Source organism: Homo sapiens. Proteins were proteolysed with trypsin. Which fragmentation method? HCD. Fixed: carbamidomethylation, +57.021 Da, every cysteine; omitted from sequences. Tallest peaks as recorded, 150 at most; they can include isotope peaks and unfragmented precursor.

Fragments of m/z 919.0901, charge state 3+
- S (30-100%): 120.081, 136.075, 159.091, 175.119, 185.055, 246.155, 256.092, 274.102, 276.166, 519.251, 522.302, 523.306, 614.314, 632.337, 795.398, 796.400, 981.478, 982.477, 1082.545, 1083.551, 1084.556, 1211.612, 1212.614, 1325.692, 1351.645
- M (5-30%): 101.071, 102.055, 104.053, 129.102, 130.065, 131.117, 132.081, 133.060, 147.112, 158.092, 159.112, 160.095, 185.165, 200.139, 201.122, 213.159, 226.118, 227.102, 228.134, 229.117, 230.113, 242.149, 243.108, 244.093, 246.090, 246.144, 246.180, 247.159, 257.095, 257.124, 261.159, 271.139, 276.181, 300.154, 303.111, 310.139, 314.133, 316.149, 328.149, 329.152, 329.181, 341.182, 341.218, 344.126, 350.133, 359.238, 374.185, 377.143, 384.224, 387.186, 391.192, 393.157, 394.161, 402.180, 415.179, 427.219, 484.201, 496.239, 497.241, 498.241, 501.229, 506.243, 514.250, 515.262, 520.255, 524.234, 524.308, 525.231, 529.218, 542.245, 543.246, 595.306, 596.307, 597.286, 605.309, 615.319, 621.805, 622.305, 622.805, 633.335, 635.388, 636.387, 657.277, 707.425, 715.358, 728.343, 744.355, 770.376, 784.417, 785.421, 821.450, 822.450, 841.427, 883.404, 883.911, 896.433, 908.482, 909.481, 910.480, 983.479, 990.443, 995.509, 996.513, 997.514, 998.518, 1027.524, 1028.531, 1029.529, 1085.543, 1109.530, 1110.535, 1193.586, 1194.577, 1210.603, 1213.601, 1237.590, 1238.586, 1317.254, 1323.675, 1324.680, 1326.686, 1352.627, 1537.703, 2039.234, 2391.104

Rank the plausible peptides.
DSALNLFNDPMWNQQWYLQDTR, near certain

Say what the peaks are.
y_2 (276.166); imm W (159.091); y_6 (795.398); y_7 (981.478); b_3-H2O (256.092); b_3 (274.102); imm F (120.081); y_4 (519.251); y_1 (175.119); y_5 (632.337); y_7 13C (982.477); b_6 (614.314); b_2-H2O (185.055); imm Y (136.075); y_10 (1351.645); y_6 13C (796.400); b_4 (387.186); y_3 (391.192); y_8 (1109.530); internal-LN (228.134); imm Q (101.071); internal-LQ (242.149); y_5 13C (633.335); internal-NQ (243.108); internal-LN-CO (200.139); b_5-NH3 (484.201); y_9 (1237.590); b_6-NH3 (597.286); imm M (104.053); b_5 (501.229); internal-PMW (415.179); internal-PMWNQ (657.277); imm W 13C (160.095); y_8 13C (1110.535); b_6 13C (615.319); y_11 (1537.703); b_9 (990.443); y_4 13C (520.255); y_9 13C (1238.586); internal-DPM (344.126); b_6-H2O (596.307); y_13++ 13C (883.911); internal-LNL (341.218); internal-PMWN (529.218); b_7-NH3 (744.355); internal-LF (261.159); y_7 13C2 (983.479); y_13++ (883.404); internal-QQ (257.124); internal-FND (377.143); y_1-NH3 (158.092); b_3-H2O 13C (257.095); internal-QD (244.093)
Apparently also in the isolation window: VSPETVDSVIMGNVLQSSSDAIYLAR, 3+, precursor 917.80. Ions: y_2 (246.155); y_3 (359.238); b_5 (514.250); y_4 (522.302); y_5 (635.388); b_7 (728.343); y_7 (821.450); y_8 (908.482); y_9 (995.509); b_10 (1027.524); y_10 (1082.545); y_11 (1210.603)